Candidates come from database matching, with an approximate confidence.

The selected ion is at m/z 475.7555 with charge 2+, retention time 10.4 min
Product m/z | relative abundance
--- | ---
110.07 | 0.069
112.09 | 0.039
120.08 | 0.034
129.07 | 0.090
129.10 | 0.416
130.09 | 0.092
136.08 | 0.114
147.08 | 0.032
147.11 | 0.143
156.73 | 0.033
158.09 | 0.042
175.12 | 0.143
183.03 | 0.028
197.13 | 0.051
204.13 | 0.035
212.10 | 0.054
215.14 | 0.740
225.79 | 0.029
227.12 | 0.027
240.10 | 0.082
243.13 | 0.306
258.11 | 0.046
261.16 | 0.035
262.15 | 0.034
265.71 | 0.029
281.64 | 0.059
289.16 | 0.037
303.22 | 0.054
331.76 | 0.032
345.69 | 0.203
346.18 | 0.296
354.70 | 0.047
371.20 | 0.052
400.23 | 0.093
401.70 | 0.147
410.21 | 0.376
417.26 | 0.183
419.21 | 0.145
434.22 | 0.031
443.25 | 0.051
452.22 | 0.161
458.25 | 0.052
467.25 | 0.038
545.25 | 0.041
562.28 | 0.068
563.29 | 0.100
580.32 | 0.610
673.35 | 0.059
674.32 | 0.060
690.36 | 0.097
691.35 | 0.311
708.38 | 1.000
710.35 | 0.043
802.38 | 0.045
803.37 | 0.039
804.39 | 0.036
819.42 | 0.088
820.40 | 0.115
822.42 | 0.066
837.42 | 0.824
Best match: IEQYNRK, 90%
Modified residues: none
Monoisotopic mass: 949.4981 Da
Precursor mass error: -1.8 ppm
Matched intensity: 76%
Cleavages seen: 6 of 6
Assignments: 112.09 = imm(R-NH3) | 129.10 = y1-H2O | 130.09 = y1-NH3 | 136.08 = imm(Y) | 147.11 = y1 | 215.14 = a2 | 240.10 = internal EQ-H2O | 243.13 = b2 | 258.11 = internal EQ | 303.22 = y2 | 346.18 = y5-NH3^2 | 354.70 = y5^2 | 371.20 = b3 | 400.23 = y3-NH3 | 410.21 = y6-H2O^2 | 417.26 = y3 | 419.21 = y6^2 | 467.25 = prec-NH3^2 | 562.28 = internal QYNR | 563.29 = y4-NH3 | 580.32 = y4 | 691.35 = y5-NH3 | 708.38 = y5 | 804.39 = b6 | 819.42 = y6-H2O | 820.40 = y6-NH3 | 837.42 = y6

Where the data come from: Proteolysis: trypsin. Spectra were acquired by HCD fragmentation.